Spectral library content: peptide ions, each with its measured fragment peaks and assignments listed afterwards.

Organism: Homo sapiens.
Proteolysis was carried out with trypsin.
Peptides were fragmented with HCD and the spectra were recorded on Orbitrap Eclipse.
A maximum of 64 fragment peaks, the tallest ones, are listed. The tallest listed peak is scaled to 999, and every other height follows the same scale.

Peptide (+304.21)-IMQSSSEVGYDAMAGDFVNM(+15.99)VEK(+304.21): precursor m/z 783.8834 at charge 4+
- 120.080 304 <imm F>
- 136.075 249 <imm Y>
- 181.060 71
- 181.609 93
- 193.096 125 <GY-CO internal>
- 198.086 63
- 199.070 137 <SE-H2O internal>
- 217.081 93 <SE internal>
- 221.091 79 <GY internal>
- 226.081 64
- 230.169 97
- 244.092 119 <AGD internal>
- 262.084 131 <NM(+15.99) internal>
- 279.096 110 <YD internal>
- 305.213 184 <whole tag>
- 318.110 65 <DAM internal>
- 320.123 89 <GDF internal>
- 336.118 193 <GYD internal>
- 339.201 230
- 342.128 225
- 350.133 79 <YDA internal>
- 361.152 73 <VNM(+15.99) internal>
- 373.712 175
- 375.132 71 <MAGD internal>
- 382.717 218
- 388.286 91
- 390.302 123 <a1>
- 407.154 75 <GYDA internal>
- 408.222 124
- 417.228 140
- 418.297 667 <b1>
- 442.733 64
- 444.242 135
- 451.318 771 <y1>
- 451.738 173
- 460.743 118
- 507.308 140
- 516.259 112
- 525.265 107
- 546.355 436
- 549.337 504 <b2>
- 562.350 177 <y2-H2O>
- 580.360 999 <y2>
- 677.394 459 <b3>
- 679.428 433 <y3>
- 694.403 208
- 746.416 110 <b4-H2O>
- 762.465 101 <y4-CH4SO>
- 764.426 256 <b4>
- 811.938 65
- 826.463 118 <y4>
- 833.448 138 <b5-H2O>
- 851.458 240 <b5>
- 876.507 234 <y5-CH4SO>
- 887.475 309
- 920.479 167 <b6-H2O>
- 938.490 119 <b6>
- 940.504 234 <y5>
- 1018.515 204
- 1049.521 96 <b7-H2O>
- 1067.531 501 <b7>
- 1165.583 82
- 1166.594 212 <b8>
- 1223.621 128 <b9>
Confidence: near certain

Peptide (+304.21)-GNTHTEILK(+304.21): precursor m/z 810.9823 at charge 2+
- 110.071 90 <imm H>
- 175.119 137
- 181.610 444
- 230.170 518
- 232.177 212
- 305.214 345 <whole tag>
- 321.156 94
- 338.182 999
- 362.236 152 <b1>
- 372.204 125
- 388.288 121
- 419.257 115
- 427.296 110
- 436.725 522
- 442.273 83
- 448.284 83 <a2>
- 451.320 783 <y1>
- 463.736 90 <b6-H2O++>
- 472.742 108 <b6++>
- 473.302 172
- 476.279 337 <b2>
- 493.268 156
- 549.332 247 <a3>
- 564.404 492 <y2>
- 577.327 458 <b3>
- 677.488 278 <y3>
- 686.390 384 <a4>
- 696.375 89 <b4-H2O>
- 714.385 594 <b4>
- 764.357 228
- 771.407 96
- 778.870 176
- 787.438 100 <a5>
- 793.383 184
- 797.422 89 <b5-H2O>
- 801.978 134 <parent-H2O++>
- 806.530 261 <y4>
- 815.433 326 <b5>
- 872.444 122
- 900.446 126
- 907.578 394 <y5>
- 916.480 204 <a6>
- 926.466 191 <b6-H2O>
- 944.475 988 <b6>
- 968.510 94
- 1029.564 195 <a7>
- 1044.637 219 <y6>
- 1057.559 649 <b7>
- 1098.588 116
- 1170.569 436
- 1170.646 287 <b8>
- 1188.582 348
- 1219.560 84
- 1399.606 120
- 1402.612 209
- 1442.809 92
- 1443.800 137
- 1446.806 84
- 1459.752 128
- 1460.735 158
- 1460.824 327
- 1463.757 241
- 1463.830 267
- 1465.840 157
Confidence: near certain

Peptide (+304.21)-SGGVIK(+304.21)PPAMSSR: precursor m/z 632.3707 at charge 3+
- 110.071 72
- 136.075 189
- 159.091 100
- 175.118 169 <y1>
- 181.611 266
- 230.170 225
- 233.180 129
- 259.092 91
- 286.165 132
- 301.114 83
- 305.214 301 <whole tag>
- 316.113 260
- 323.224 80
- 387.149 71
- 388.287 191
- 392.245 113 <b1>
- 418.297 70
- 423.742 123
- 451.319 405
- 487.771 159
- 532.340 97
- 533.343 300
- 548.371 73
- 550.387 101
- 561.878 80
- 565.361 92
- 575.874 428 <b6++>
- 604.416 159
- 605.356 176 <b4>
- 626.367 70 <parent-H2O+++>
- 634.354 233
- 648.311 124 <y6>
- 685.332 88
- 694.372 88
- 705.390 118
- 708.446 77 <b9++>
- 709.419 98
- 718.440 120 <b5>
- 728.337 170 <y7-NH3>
- 735.465 68
- 745.364 974 <y7>
- 752.434 110 <y12++>
- 763.392 74
- 781.404 101
- 795.950 103
- 822.371 67
- 832.468 64
- 833.472 158
- 866.979 106
- 867.483 500
- 867.984 999
- 870.493 772
- 877.437 72
- 989.604 82
- 995.621 69
- 1177.666 122 <y8>
- 1290.749 103 <y9>
- 1572.827 252
- 1574.823 263
- 1578.844 75
- 1580.846 152
- 1582.851 204
- 1584.860 311
- 1586.861 175
Confidence: near certain

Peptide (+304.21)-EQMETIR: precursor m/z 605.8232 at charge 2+
- 156.113 24
- 158.092 57 <y1-NH3>
- 175.118 409 <y1>
- 181.611 74
- 187.143 54
- 213.086 29
- 215.138 29
- 230.169 110
- 233.179 56
- 271.176 53 <y2-NH3>
- 274.186 44
- 288.202 83 <y2>
- 305.213 138 <whole tag>
- 372.223 36 <y3-NH3>
- 376.287 103
- 388.287 29
- 389.147 27 <QME internal>
- 389.249 219 <y3>
- 404.282 196
- 406.261 29 <a1>
- 411.702 29
- 434.256 157 <b1>
- 451.319 97
- 453.220 31
- 462.225 39
- 518.292 35 <y4>
- 562.314 201 <b2>
- 579.377 27
- 583.810 69
- 596.818 48 <parent-H2O++>
- 649.334 34 <y5>
- 665.359 36 <a3>
- 693.353 160 <b3>
- 759.379 39 <y6-H2O>
- 760.364 26 <y6-NH3>
- 777.389 219 <y6>
- 794.400 28 <a4>
- 805.471 89
- 806.474 181
- 822.396 247 <b4>
- 879.415 32
- 905.432 108 <b5-H2O>
- 923.442 212 <b5>
- 978.465 55
- 981.474 91
- 1006.474 40
- 1011.493 27
- 1018.515 28 <b6-H2O>
- 1032.477 129
- 1035.486 76
- 1037.493 93
- 1038.494 130
- 1049.501 724
- 1049.605 31
- 1050.500 999
- 1050.601 33
- 1053.511 618
- 1053.615 30
- 1054.622 37
- 1055.519 874
- 1077.494 24
- 1078.496 65
- 1080.502 58
- 1083.512 57
Confidence: near certain